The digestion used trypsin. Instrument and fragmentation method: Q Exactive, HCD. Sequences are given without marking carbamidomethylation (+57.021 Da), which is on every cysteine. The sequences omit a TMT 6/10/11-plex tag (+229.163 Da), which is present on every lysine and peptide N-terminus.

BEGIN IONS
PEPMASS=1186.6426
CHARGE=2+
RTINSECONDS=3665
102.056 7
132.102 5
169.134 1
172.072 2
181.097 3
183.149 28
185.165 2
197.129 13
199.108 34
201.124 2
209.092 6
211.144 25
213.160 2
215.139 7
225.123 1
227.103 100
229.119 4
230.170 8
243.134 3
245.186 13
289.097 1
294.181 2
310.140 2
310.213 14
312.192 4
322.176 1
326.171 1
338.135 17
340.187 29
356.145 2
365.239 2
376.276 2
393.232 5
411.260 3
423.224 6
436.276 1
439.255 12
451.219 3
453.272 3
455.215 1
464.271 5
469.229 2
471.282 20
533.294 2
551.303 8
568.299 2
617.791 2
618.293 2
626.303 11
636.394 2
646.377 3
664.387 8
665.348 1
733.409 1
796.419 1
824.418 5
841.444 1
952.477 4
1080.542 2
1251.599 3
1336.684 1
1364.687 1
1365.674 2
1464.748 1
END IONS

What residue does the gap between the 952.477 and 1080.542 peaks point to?
The match is glutamine (Q): gap 128.065, residue mass 128.059.

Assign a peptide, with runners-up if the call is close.
1. YASICQQNGIVPIVEPEIL - 99%

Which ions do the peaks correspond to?
102.056 → imm E
132.102 → y1
230.170 → tag ion
245.186 → y2
365.239 → a1
393.232 → b1
436.276 → a2
453.272 → y4-H2O
464.271 → b2
471.282 → y4
533.294 → b3-H2O
551.303 → b3
636.394 → a4
646.377 → b4-H2O
664.387 → b4
796.419 → a5
824.418 → b5
952.477 → b6
1080.542 → b7
1251.599 → b9
1336.684 → a10
1364.687 → b10

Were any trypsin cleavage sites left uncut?
Count: 0.

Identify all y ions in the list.
y1, y2 and y4.